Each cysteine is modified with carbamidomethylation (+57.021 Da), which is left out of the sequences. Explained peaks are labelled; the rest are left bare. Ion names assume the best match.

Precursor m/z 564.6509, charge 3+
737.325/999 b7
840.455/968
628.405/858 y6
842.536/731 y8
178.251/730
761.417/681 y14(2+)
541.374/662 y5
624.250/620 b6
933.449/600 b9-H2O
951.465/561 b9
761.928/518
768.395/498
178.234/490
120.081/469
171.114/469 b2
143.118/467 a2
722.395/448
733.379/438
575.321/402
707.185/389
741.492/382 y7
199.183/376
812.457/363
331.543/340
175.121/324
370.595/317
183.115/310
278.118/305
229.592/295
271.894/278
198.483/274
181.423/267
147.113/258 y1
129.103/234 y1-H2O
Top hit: GLVGCDLLTISPALLK and a sodium ion in place of a proton (+21.982 Da), position not fixed by the fragments
Assignment confidence: 90%
Alternatives: n/a
Source protein: Transaldolase (tald-1, Q966C7)
Organism: Caenorhabditis elegans
Neutral mass: 1690.931 Da

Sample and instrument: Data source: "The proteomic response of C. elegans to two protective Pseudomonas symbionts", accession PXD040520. Species sampled: Caenorhabditis elegans. The study asks how two protective Pseudomonas isolates from the natural C. elegans microbiota change the host proteome. Wild-type worms were raised on peptone-free medium plates with lawns of P. lurida MYb11, P. fluorescens MYb115 or the control E. coli OP50, and were harvested as young adults, with four biological replicates per diet. Experimental condition: material: whole body; genotype: wild type; treatment: Pseudomonas lurida MYb11; time: 12 h post L4 (young adult); medium: peptone-free medium plates. Digestion protease: trypsin. Instrument = Orbitrap Fusion Lumos; fragmentation = HCD.